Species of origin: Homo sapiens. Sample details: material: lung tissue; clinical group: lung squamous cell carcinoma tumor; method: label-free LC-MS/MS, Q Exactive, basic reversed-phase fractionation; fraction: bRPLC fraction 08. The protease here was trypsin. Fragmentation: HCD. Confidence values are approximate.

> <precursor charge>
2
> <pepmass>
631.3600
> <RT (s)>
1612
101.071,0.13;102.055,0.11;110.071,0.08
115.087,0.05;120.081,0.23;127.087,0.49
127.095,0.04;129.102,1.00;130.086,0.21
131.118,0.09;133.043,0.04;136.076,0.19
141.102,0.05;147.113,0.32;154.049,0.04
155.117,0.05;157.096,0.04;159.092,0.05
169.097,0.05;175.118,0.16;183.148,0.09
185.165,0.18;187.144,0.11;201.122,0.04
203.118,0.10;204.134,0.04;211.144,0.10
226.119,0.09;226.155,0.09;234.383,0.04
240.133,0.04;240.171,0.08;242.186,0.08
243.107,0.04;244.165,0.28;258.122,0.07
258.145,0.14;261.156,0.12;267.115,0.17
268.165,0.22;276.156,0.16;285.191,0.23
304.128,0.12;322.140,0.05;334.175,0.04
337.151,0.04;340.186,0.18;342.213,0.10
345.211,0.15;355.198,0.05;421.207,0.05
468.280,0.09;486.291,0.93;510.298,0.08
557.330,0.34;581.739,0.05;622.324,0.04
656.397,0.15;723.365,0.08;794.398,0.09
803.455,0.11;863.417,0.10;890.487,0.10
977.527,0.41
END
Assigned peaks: y_1 +K 147.113, y_2 +E 276.156, y_4 +PL 486.291, y_5 +A 557.330, y_6 +V 656.397, y_7 +F 803.455, y_8 +S 890.487, y_9 +S 977.527, b_1 +(carb)-I 157.096, b_2 +K 285.191, y_1-NH3 130.086, y_2-H2O 258.145, y_4-H2O 468.280, b_2-NH3 268.165, b_3-NH3 355.198, a_1 129.102, internal AP-CO 141.102, internal AP 169.097, internal PL-CO 183.148, internal PL 211.144, internal SSF-H2O 304.128, internal SSF 322.140, internal SFV 334.175, internal PLE 340.186, internal SSFV 421.207, imm(E) 102.055, imm(F) 120.081
Rank 1: (carb)-IKSSFVAPLEK
Conf.: 0.99
Monoisotopic mass: 1260.7078 Da | Explained intensity: 60% | Source protein: Pigment epithelium-derived factor (SERPINF1, P36955) | Protein positions: 150-160 | Protein's organism: Homo sapiens | Precursor neutral mass: 1260.705 Da